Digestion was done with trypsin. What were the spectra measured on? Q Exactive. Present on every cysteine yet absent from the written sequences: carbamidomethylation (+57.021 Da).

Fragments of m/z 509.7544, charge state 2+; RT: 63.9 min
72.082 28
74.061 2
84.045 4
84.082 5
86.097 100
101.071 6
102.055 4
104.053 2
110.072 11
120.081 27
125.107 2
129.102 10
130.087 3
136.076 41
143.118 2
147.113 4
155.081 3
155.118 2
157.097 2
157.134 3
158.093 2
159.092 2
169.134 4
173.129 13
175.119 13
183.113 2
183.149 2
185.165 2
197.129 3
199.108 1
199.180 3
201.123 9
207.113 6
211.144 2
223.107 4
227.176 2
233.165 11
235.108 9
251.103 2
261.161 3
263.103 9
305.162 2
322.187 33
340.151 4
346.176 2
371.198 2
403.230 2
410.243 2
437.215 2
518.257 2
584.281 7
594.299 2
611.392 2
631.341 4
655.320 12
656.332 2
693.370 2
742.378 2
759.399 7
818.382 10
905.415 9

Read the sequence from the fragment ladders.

A precursor at m/z 509.7544 with charge 2+ means a neutral mass of 1017.494 Da.

The y series is read from the C-terminus and starts from water plus a proton (19.018):
y1 175.119: +156.101 = R
y2 322.187: +147.068 = F
y3 437.215: +115.028 = D
y4 584.281: +147.066 = F
y5 655.320: +71.039 = A
y6 818.382: +163.062 = Y
y7 905.415: +87.033 = S
How far from the last y ion to MH+? 113.09 = L/I

The matched sequence, LSYAFDFR, has a theoretical mass of 1017.492 Da. The steps do not tell L from I, so the letters chosen there are not shown by the ladders.

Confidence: almost certain
Matched peaks: 86.097 (immonium L/I), 120.081 (immonium F), 136.076 (immonium Y), 158.093 (y1-NH3), 173.129 (a2), 175.119 (y1), 183.113 (b2-H2O), 201.123 (b2), 207.113 (int(YA-CO)), 223.107 (int(SY-CO)), 235.108 (int(YA)), 251.103 (int(SY)), 263.103 (int(FD)), 305.162 (y2-NH3), 322.187 (y2), 346.176 (b3-H2O), 437.215 (y3), 584.281 (y4), 655.320 (y5), 818.382 (y6), 905.415 (y7)